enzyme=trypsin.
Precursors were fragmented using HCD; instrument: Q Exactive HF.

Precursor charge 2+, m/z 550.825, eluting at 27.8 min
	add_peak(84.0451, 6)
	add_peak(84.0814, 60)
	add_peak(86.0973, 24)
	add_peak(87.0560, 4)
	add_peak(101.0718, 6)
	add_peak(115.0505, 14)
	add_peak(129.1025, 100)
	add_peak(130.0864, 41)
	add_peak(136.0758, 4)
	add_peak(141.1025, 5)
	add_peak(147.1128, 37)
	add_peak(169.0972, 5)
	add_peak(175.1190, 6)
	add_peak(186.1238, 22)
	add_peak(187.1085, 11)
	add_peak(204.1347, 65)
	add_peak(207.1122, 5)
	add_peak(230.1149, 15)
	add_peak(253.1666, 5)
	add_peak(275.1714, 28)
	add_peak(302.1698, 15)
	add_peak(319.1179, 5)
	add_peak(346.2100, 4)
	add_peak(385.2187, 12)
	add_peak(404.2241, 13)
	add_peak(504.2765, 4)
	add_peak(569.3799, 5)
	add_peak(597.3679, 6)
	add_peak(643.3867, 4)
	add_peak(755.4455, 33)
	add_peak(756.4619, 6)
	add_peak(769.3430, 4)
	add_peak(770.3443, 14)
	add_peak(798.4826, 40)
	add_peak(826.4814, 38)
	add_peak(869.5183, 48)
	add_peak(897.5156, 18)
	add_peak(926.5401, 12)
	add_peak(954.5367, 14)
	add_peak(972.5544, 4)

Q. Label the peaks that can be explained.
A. 147.1128 (y1) | 204.1347 (y2) | 275.1714 (y3) | 346.2100 (y4) | 504.2765 (y6) | 385.2187 (b3) | 597.3679 (b5) | 755.4455 (b7) | 826.4814 (b8) | 897.5156 (b9) | 954.5367 (b10) | 129.1025 (y1-18) | 130.0864 (y1-17) | 186.1238 (y2-18) | 187.1085 (y2-17) | 253.1666 (b2-17) | 569.3799 (a5) | 798.4826 (a8) | 869.5183 (a9) | 926.5401 (a10) | 230.1149 (TGA internal) | 84.0814 (immonium K-17) | 86.0973 (immonium L/I)

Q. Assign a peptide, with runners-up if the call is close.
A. LRDVLTGAAGK, probability 0.99